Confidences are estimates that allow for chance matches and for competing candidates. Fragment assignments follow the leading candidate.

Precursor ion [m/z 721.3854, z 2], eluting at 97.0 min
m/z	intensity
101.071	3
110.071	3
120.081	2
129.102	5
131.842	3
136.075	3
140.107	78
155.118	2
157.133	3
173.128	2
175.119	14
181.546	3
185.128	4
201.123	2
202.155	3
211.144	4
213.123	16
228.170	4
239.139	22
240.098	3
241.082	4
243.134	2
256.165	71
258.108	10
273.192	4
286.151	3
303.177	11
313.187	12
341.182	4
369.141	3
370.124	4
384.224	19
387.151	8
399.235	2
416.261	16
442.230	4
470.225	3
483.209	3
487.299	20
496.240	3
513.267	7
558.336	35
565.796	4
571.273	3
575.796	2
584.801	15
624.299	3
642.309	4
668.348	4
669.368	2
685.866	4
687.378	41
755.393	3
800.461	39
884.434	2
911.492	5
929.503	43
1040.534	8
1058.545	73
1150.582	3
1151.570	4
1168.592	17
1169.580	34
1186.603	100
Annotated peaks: 175.119 -> y1 | 303.177 -> y2 | 416.261 -> y3 | 487.299 -> y4 | 558.336 -> y5 | 687.378 -> y6 | 800.461 -> y7 | 929.503 -> y8 | 1058.545 -> y9 | 1186.603 -> y10 | 685.866 -> y11(2+) | 256.165 -> b2 | 384.224 -> b3 | 513.267 -> b4 | 642.309 -> b5 | 755.393 -> b6 | 884.434 -> b7 | 286.151 -> y2-NH3 | 399.235 -> y3-NH3 | 669.368 -> y6-H2O | 911.492 -> y8-H2O | 1040.534 -> y9-H2O | 1168.592 -> y10-H2O | 1169.580 -> y10-NH3 | 584.801 -> y10-H2O(2+) | 239.139 -> b2-NH3 | 496.240 -> b4-NH3 | 624.299 -> b5-H2O | 228.170 -> a2 | 157.133 -> int(AL-CO) | 185.128 -> int(AL) | 240.098 -> int(QE-H2O) | 243.134 -> int(EL) | 258.108 -> int(QE) | 313.187 -> int(K[+56.0262]Q) | 369.141 -> int(QEE-H2O) | 387.151 -> int(QEE) | 442.230 -> int(K[+56.0262]QE) | 571.273 -> int(K[+56.0262]QEE) | 101.071 -> immonium Q
Proposed sequence: AK[+56.0262]QEELEAALQR
Confidence: 90%
Modified residues: propionylation on K2 | Molecular formula: C61H104N18O22 | Mass error: -0.7 ppm | Explained intensity: 80% | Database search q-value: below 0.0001 | Protein match: Keratin, type II cytoskeletal 7 (KRT7, P08729)

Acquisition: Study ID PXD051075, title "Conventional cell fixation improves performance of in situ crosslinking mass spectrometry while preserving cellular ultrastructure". Species in the dataset: Escherichia coli and Homo sapiens. Experimental condition: strain: A549; material: cells; treatment: 4% formaldehyde fixation; dose: 1 mM labeling reagent; time: 30 min labeling; medium: Ham's F-12K with 10% FBS. Proteins were proteolysed with trypsin. How were the spectra acquired? On Orbitrap Eclipse, using HCD.